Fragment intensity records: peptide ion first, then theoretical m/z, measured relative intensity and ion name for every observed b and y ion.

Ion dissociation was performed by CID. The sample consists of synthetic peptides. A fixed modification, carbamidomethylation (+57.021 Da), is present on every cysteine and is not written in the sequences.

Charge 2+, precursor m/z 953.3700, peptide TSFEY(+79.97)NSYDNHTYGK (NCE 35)
367.20 [27] y3
417.69 [4] y7++
465.20 [7] b4
468.25 [48] y4
499.22 [4] y8++
542.74 [7] y9++
599.76 [6] y10++
605.30 [31] y5
708.23 [17] b5
719.35 [95] y6
721.27 [31] y11++
770.27 [7] b12++
785.80 [41] y12++
822.27 [24] b6
834.37 [65] y7
851.81 [23] b13++
859.33 [100] y13++
880.32 [11] b14++
902.85 [20] y14++
909.30 [56] b7
997.44 [50] y8
1072.37 [11] b8
1084.47 [67] y9
1187.39 [42] b9
1198.51 [59] y10
1301.44 [7] b10
1438.49 [31] b11
1441.54 [59] y11
1539.54 [14] b12
1570.58 [13] y12
1702.61 [20] b13
1717.65 [2] y13
1759.63 [9] b14
1804.69 [1] y14

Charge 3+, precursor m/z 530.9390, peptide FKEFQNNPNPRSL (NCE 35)
219.13 [2] y2
236.65 [2] y4++
276.17 [5] b2
340.67 [4] b5++
342.20 [100] y6++
375.24 [2] y3
397.70 [2] b6++
399.22 [5] y7++
405.21 [3] b3
454.72 [24] b7++
456.24 [10] y8++
472.29 [88] y4
503.24 [9] b8++
520.27 [42] y9++
552.28 [12] b4
560.26 [53] b9++
586.33 [8] y5
593.80 [4] y10++
608.79 [2] b10++
658.32 [8] y11++
680.34 [5] b5
683.38 [43] y6
686.84 [3] b11++
722.37 [3] y12++
730.36 [7] b12++
794.38 [5] b6
797.43 [2] y7
908.43 [28] b7
911.47 [1] y8

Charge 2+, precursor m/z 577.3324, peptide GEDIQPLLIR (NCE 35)
175.12 [3] y1
187.07 [2] b2
288.20 [17] y2
302.10 [13] b3
370.24 [2] y6++
401.29 [8] y3
415.18 [31] b4
426.79 [1] y7++
484.30 [7] y8++
514.37 [1] y4
543.24 [50] b5
611.42 [100] y5
739.48 [58] y6
753.38 [7] b7
852.57 [6] y7
866.46 [19] b8
967.59 [7] y8
979.55 [10] b9

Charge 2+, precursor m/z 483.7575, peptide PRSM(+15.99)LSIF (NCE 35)
166.09 [39] y1
244.62 [3] b4++
254.16 [5] b2
279.17 [19] y2
301.16 [6] b5++
341.19 [1] b3
344.68 [23] b6++
366.20 [4] y3
401.22 [55] b7++
435.23 [1] y7++
488.23 [2] b4
601.31 [24] b5
688.34 [43] b6
713.35 [3] y6
801.43 [100] b7

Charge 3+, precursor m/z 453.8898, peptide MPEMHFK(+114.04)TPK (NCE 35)
244.17 [1] y2
345.21 [1] y3
358.14 [2] b3
367.71 [3] y5++
387.16 [1] b6++
436.24 [6] y6++
501.76 [2] y7++
508.23 [3] b7++
558.75 [3] b8++
566.28 [8] y8++
587.35 [2] y4
607.28 [2] b9++
614.81 [100] y9++
626.24 [1] b5
734.42 [1] y5

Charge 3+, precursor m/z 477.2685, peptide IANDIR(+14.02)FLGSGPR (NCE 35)
185.13 [8] b2
299.17 [1] b3
329.19 [2] y3
349.20 [2] b6++
414.20 [10] b4
416.23 [4] y4
422.74 [3] b7++
452.26 [4] y8++
473.25 [10] y5
507.79 [1] b9++
508.80 [29] y9++
551.31 [1] b10++
566.32 [10] y10++
579.82 [2] b11++
586.33 [3] y6
623.34 [100] y11++
658.86 [41] y12++
733.40 [1] y7
844.47 [2] b7

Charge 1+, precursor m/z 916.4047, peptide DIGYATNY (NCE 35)
286.14 [2] b3
296.12 [3] y2
397.17 [17] y3
449.20 [8] b4
468.21 [30] y4
520.24 [60] b5
621.29 [79] b6
631.27 [14] y5
688.29 [69] y6
735.33 [100] b7
801.38 [7] y7